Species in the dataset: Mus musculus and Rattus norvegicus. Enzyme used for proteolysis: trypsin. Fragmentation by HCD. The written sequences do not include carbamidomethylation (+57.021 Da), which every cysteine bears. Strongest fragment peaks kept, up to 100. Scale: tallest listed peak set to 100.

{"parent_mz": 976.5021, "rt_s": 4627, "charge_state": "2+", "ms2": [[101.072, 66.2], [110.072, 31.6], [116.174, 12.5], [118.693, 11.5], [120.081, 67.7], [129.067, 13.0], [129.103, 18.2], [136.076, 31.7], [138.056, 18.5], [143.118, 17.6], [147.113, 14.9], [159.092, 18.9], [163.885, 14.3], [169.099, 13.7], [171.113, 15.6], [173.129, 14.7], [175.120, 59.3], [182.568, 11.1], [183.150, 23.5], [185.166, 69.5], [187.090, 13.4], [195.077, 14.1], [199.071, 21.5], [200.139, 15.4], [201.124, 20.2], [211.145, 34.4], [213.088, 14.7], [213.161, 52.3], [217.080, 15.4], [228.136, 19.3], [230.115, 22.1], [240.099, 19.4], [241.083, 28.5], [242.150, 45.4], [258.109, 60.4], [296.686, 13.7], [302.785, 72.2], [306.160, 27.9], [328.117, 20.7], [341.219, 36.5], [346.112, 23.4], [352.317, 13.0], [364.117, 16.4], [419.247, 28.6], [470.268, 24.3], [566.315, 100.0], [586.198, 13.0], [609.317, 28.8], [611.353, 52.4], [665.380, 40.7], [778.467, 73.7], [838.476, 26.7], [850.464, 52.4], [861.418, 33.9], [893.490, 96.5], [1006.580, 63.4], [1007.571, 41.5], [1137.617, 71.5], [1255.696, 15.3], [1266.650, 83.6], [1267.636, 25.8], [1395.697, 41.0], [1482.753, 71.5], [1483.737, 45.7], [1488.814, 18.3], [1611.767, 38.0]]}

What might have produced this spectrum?
VLQESEEMLDLVFLMR, very high

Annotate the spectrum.
  101.072 Q immonium
  120.081 F immonium
  175.120 y1
  185.166 a2
  213.161 b2
  230.115 internal QE-CO
  240.099 internal QE-H2O
  242.150 internal LQ
  258.109 internal QE
  306.160 y2
  341.219 b3
  419.247 y3
  470.268 b4
  566.315 y4
  665.380 y5
  778.467 y6
  861.418 y14-H2O++
  893.490 y7
  1006.580 y8
  1137.617 y9
  1266.650 y10
  1395.697 y11
  1482.753 y12
  1611.767 y13

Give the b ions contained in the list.
b2, b3 and b4.